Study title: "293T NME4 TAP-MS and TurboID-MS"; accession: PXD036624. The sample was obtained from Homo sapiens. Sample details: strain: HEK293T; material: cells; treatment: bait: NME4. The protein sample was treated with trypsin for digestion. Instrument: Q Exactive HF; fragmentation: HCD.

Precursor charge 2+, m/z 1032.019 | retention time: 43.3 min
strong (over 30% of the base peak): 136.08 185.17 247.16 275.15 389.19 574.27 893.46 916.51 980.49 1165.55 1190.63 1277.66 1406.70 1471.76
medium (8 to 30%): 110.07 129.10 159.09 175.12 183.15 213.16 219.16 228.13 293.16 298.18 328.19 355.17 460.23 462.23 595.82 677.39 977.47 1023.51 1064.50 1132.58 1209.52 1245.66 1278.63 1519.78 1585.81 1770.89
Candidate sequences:
#1 [Acetyl]-IHNANPELTDGQIQAMLR [0.30]
Observed mass: 2062.023 Da
Fragment matches: 1471.76 [y13], 275.15 [b2-H2O], 916.51 [y8], 574.27 [b10++], 389.19 [b3-H2O], 460.23 [b4-H2O], 293.16 [b2], 1132.58 [y10], 1770.89 [y16], 1023.51 [precursor-NH3++], 1585.81 [y14], 175.12 [y1], 110.07 [immonium H], 1245.66 [y11]